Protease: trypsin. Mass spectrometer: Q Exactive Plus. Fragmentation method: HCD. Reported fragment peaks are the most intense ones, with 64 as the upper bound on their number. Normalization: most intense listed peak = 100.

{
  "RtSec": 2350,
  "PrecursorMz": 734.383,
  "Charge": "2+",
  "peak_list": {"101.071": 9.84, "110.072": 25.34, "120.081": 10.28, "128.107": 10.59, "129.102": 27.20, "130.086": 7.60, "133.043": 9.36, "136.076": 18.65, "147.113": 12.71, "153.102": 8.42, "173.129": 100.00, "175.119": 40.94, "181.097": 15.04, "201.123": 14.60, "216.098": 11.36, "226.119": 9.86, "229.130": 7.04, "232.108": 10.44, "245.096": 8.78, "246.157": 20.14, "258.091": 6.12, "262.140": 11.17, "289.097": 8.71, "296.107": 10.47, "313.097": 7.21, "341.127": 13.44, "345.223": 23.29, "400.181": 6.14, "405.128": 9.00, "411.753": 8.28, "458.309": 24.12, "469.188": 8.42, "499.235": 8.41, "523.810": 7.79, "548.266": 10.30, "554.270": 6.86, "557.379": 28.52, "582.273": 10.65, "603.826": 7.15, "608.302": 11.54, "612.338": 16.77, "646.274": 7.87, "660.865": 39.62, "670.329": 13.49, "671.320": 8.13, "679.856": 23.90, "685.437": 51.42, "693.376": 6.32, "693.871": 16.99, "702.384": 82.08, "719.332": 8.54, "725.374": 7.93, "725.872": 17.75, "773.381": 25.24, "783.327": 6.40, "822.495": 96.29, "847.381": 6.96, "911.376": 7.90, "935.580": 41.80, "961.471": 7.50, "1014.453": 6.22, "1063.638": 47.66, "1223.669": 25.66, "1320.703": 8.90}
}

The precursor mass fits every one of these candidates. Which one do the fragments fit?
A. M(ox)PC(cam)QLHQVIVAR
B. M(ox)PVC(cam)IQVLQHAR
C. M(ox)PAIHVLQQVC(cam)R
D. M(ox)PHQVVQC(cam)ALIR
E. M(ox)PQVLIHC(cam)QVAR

Answer: A

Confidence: 99%
Peaks accounted for: imm(Q) = 101.071; imm(H) = 110.072; imm(C(cam)) = 133.043; y1 = 175.119; b2-CH4SO = 181.097; y2-NH3 = 229.130; b2 = 245.096; y2 = 246.157; internal PC(cam) = 258.091; internal C(cam)Q = 289.097; b3-CH4SO = 341.127; y3 = 345.223; b3 = 405.128; y7++ = 411.753; y4 = 458.309; b4-CH4SO = 469.188; internal PC(cam)QL = 499.235; y9-NH3++ = 523.810; y5 = 557.379; b5-CH4SO = 582.273; y10-NH3++ = 603.826; y10++ = 612.338; b5 = 646.274; y11++ = 660.865; y6 = 685.437; prec-CH4SO++ = 702.384; b6-CH4SO = 719.332; prec-H2O++ = 725.374; prec-NH3++ = 725.872; b6 = 783.327; y7 = 822.495; y8 = 935.580; y9 = 1063.638; y10 = 1223.669